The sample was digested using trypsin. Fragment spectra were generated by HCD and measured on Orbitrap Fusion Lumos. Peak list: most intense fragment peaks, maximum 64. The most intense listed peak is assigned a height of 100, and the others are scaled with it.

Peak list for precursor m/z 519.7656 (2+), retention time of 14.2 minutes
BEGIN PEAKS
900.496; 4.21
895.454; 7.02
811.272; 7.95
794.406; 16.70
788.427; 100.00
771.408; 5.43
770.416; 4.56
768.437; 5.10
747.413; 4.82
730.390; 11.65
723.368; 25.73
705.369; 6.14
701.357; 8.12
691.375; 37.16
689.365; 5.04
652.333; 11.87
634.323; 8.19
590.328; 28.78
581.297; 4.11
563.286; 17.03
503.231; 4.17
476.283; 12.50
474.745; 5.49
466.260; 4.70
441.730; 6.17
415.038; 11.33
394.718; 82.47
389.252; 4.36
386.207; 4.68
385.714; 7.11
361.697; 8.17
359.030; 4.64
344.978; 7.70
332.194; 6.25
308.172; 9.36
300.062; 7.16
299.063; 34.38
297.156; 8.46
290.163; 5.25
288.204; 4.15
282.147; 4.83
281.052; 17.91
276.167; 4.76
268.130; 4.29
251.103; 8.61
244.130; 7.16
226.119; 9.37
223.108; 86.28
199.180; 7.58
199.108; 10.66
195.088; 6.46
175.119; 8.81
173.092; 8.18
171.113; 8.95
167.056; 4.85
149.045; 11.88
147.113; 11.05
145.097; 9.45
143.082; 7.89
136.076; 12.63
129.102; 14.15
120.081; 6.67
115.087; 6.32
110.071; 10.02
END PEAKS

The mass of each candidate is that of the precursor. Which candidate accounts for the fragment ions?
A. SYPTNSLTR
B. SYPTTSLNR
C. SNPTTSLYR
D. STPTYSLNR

Select A (SYPTNSLTR). Matched fragment ions of the b and y series: 9 for A, 6 for B, 2 for C and 2 for D.

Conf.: 0.99
Assignments:
- y7+, 788.427
- a2+, 223.108
- y7++, 394.718
- y6+, 691.375
- y5+, 590.328
- immonium Y, 136.076
- y4+, 476.283
- internal PT, 199.108
- internal PT-CO, 171.113
- y1+, 175.119
- b2+, 251.103
- y7-H2O++, 385.714
- y7-NH3+, 771.408
- y2+, 276.167
- y7-NH3++, 386.207
- y7-H2O+, 770.416
- y3+, 389.252